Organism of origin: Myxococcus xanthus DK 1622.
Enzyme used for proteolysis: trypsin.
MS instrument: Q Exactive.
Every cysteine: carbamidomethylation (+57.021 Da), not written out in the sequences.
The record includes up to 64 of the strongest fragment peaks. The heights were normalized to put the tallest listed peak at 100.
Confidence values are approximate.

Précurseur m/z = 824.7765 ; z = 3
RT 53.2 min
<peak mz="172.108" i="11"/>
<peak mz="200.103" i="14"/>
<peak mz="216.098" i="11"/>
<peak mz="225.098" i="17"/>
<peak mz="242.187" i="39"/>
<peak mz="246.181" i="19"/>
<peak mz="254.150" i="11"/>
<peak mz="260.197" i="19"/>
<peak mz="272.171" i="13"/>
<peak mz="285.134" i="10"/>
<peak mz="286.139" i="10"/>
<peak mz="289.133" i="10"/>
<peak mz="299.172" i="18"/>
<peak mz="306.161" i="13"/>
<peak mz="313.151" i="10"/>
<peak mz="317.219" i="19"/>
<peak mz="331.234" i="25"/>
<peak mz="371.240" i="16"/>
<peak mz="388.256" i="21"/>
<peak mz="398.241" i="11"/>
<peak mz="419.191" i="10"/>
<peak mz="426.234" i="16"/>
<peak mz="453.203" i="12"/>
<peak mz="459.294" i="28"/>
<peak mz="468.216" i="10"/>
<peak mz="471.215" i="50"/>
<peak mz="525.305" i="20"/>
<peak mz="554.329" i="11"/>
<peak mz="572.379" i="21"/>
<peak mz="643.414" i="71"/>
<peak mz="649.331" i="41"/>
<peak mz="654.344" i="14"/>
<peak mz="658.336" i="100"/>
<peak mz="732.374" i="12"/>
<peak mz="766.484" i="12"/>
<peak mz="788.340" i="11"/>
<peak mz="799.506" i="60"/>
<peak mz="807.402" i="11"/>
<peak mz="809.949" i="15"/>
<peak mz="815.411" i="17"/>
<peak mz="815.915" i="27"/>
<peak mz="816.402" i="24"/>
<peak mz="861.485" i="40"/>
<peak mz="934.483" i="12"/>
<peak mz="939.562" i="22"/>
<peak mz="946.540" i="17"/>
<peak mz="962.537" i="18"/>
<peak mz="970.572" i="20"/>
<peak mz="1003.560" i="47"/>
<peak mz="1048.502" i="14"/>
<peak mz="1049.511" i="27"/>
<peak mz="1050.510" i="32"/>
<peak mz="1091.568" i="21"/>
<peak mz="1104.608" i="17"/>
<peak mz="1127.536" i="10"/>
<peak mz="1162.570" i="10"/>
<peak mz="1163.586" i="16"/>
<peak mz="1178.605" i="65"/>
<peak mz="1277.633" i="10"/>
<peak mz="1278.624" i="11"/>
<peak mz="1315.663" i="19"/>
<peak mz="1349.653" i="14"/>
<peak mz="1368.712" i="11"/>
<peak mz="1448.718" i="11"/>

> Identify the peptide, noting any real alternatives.
LKPGGTIVENTSGNTGM(+15.99)GVALAAAVK
Estimated probability: 99%
Alternatives: -

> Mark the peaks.
internal GGT 216.098, b2 242.187, y2 246.181, internal PGGT 313.151, y3 317.219, y4 388.256, internal PGGTI 426.234, y5 459.294, internal PGGTIV 525.305, b6 554.329, y6 572.379, y7 643.414, y16^2 732.374, b8 766.484, y9 799.506, y11-CH4SO 939.562, y10 946.540, y11 1003.560, y12 1104.608, b14 1368.712